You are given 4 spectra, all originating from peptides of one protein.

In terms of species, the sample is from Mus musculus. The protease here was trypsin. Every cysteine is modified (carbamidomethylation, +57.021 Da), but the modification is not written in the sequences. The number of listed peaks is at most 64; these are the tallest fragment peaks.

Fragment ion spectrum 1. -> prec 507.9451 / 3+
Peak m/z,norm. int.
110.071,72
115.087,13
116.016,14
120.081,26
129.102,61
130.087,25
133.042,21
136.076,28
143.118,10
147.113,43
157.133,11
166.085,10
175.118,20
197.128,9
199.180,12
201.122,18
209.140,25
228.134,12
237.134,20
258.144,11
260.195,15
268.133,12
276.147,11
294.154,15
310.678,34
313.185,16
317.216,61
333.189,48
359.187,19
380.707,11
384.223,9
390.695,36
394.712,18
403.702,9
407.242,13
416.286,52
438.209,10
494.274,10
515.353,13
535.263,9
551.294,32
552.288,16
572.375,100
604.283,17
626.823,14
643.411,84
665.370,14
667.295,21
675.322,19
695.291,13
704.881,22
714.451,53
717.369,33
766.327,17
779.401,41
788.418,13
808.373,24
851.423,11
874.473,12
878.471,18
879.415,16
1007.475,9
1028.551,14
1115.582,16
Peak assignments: 147.11 -> y1 +K, 260.20 -> y2 +I, 317.22 -> y3 +G, 416.29 -> y4 +V, 515.35 -> y5 +V, 572.38 -> y6 +G, 643.41 -> y7 +A, 714.45 -> y8 +A, 874.47 -> y9 +C, 1028.55 -> y11 +GP, 1115.58 -> y12 +S, 626.82 -> y13++ +H, 704.88 -> y15++ +GV, 407.24 -> b4, 494.27 -> b5 +S, 551.29 -> b6 +G, 276.15 -> b6++, 808.37 -> b8 +PC, 879.42 -> b9 +A, 1007.48 -> b11 +AG, 129.10 -> y1-H2O, 130.09 -> y1-NH3, 143.12 -> a2, 209.14 -> internal VH-CO, 228.13 -> internal AGV, 237.13 -> internal VH, 294.15 -> internal GVH, 313.19 -> internal GVVG, 110.07 -> immonium H, 133.04 -> immonium C(cam)
Top candidate: IGVHSGPCAAGVVGIK
Match confidence: firm

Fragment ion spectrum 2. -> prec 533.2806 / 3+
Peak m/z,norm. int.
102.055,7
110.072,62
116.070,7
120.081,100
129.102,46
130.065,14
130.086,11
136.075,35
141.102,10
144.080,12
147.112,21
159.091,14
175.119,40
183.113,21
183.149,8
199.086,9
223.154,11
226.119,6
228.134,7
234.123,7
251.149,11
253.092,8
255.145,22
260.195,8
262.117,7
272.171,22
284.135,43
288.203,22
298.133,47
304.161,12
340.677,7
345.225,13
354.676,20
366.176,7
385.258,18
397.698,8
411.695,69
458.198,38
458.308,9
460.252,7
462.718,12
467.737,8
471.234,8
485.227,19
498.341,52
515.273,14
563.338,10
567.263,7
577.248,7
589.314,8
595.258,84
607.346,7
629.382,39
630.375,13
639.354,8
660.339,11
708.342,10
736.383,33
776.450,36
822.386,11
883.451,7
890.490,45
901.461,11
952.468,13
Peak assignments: 175.12 -> y1 +R, 272.17 -> y2 +P, 385.26 -> y3 +L, 498.34 -> y4 +L, 629.38 -> y5 +M, 776.45 -> y6 +F, 890.49 -> y7 +N, 458.20 -> b4, 595.26 -> b5 +H, 298.13 -> b5++, 708.34 -> b6 +L, 354.68 -> b6++, 822.39 -> b7 +N, 411.70 -> b7++, 485.23 -> b8++ +F, 255.15 -> y2-NH3, 577.25 -> b5-H2O, 567.26 -> a5, 223.15 -> internal HL-CO, 228.13 -> internal LN, 234.12 -> internal NF-CO, 251.15 -> internal HL, 253.09 -> internal DH, 262.12 -> internal NF, 366.18 -> internal DHL, 110.07 -> immonium H, 120.08 -> immonium F
Top candidate: DRADHLNFMLLPR
Match confidence: firm

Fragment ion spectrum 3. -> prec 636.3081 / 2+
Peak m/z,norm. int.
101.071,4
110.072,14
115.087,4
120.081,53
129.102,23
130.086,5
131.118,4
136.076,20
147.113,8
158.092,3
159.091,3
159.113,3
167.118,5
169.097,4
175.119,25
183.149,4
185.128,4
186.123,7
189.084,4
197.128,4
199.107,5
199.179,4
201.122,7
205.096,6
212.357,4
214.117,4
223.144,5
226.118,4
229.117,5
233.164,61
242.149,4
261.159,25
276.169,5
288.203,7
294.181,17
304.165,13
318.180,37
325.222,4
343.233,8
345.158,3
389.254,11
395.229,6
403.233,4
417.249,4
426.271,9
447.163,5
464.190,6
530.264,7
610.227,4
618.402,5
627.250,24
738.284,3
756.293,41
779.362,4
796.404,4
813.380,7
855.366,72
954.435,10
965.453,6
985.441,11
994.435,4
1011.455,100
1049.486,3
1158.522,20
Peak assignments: 175.12 -> y1 +R, 304.17 -> y2 +E, 464.19 -> y3 +C, 627.25 -> y4 +Y, 756.29 -> y5 +E, 855.37 -> y6 +V, 954.44 -> y7 +V, 1011.46 -> y8 +G, 1158.52 -> y9 +F, 261.16 -> b2 +IF, 318.18 -> b3 +G, 417.25 -> b4 +V, 158.09 -> y1-NH3, 447.16 -> y3-NH3, 610.23 -> y4-NH3, 738.28 -> y5-H2O, 994.44 -> y8-NH3, 233.16 -> a2, 389.25 -> a4, 201.12 -> internal VE-CO, 205.10 -> internal FG, 229.12 -> internal VE, 403.23 -> internal FGVV, 120.08 -> immonium F, 136.08 -> immonium Y
Top candidate: IFGVVEYCER
Match confidence: firm

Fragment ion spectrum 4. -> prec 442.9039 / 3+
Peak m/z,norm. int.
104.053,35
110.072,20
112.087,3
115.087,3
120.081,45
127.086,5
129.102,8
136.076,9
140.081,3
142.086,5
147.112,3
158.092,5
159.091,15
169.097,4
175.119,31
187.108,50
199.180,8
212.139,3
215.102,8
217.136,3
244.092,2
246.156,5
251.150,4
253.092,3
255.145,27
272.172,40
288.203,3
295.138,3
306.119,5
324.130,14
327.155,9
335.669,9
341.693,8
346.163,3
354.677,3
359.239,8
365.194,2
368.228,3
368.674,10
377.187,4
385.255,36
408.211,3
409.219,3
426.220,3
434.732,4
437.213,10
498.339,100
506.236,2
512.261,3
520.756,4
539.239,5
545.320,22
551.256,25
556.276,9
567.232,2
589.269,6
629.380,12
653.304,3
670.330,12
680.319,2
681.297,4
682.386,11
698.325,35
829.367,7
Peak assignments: 175.12 -> y1 +R, 272.17 -> y2 +P, 385.26 -> y3 +L, 498.34 -> y4 +L, 629.38 -> y5 +M, 324.13 -> b3 +ADH, 437.21 -> b4 +L, 551.26 -> b5 +N, 698.33 -> b6 +F, 829.37 -> b7 +M, 158.09 -> y1-NH3, 255.15 -> y2-NH3, 368.23 -> y3-NH3, 306.12 -> b3-H2O, 680.32 -> b6-H2O, 681.30 -> b6-NH3, 409.22 -> a4, 670.33 -> a6, 251.15 -> internal HL, 253.09 -> internal DH, 365.19 -> internal HLN, 512.26 -> internal HLNF, 104.05 -> immonium M, 110.07 -> immonium H, 112.09 -> immonium R-NH3, 120.08 -> immonium F
Top candidate: ADHLNFMLLPR
Match confidence: firm

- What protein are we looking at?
  Guanylyl cyclase C (Gucy2c, Q3UWA6).

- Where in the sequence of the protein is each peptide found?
  IFGVVEYCER (557-566), DRADHLNFMLLPR (790-802), ADHLNFMLLPR (792-802), IGVHSGPCAAGVVGIK (920-935).

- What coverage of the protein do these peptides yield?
  4%, that is 39 of 1072 residues.